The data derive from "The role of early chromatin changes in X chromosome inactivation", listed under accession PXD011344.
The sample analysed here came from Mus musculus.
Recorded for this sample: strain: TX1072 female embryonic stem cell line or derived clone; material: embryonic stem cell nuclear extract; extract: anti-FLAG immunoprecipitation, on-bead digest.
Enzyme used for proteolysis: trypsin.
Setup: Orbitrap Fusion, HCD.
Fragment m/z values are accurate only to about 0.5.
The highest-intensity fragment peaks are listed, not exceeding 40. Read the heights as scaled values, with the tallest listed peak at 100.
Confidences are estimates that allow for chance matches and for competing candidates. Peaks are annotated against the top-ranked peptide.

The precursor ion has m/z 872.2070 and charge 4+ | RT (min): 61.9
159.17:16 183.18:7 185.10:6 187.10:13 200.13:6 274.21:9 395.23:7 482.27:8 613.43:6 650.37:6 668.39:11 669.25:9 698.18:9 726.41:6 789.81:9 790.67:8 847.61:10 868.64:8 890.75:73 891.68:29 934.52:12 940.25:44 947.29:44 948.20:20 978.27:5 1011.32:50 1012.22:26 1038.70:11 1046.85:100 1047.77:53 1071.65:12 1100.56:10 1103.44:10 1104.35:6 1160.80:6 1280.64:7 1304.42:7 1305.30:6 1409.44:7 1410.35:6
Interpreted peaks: y7 at 934.52, y13++ at 789.81, y14++ at 847.61, y15++ at 890.75, y16++ at 947.29, y17++ at 1011.32, y19++ at 1103.44, y20++ at 1160.80, y25+++ at 940.25, y29+++ at 1071.65, y30+++ at 1100.56, b2 at 187.10, b3 at 274.21, b7 at 668.39, b13 at 1280.64, b7-H2O at 650.37, a2 at 159.17, y18++ or b21++ at 1046.85
Matches:
  SVSPSPLPLSSNNIAQISN(+0.98)GQQLMSQPQLHRR: 50%
  SVSPSPLPLSSNNIAQISNGQQLMSQPQLHRR picked at isotope +1: 15%
  SVSPSPLPLSSNNIAQISNGQQ(+0.98)LMSQPQLHRR: 10%
  SVSPSPLPLSSNNIAQISNGQ(+0.98)QLMSQPQLHRR: 5%
Neutral mass: 3484.799 Da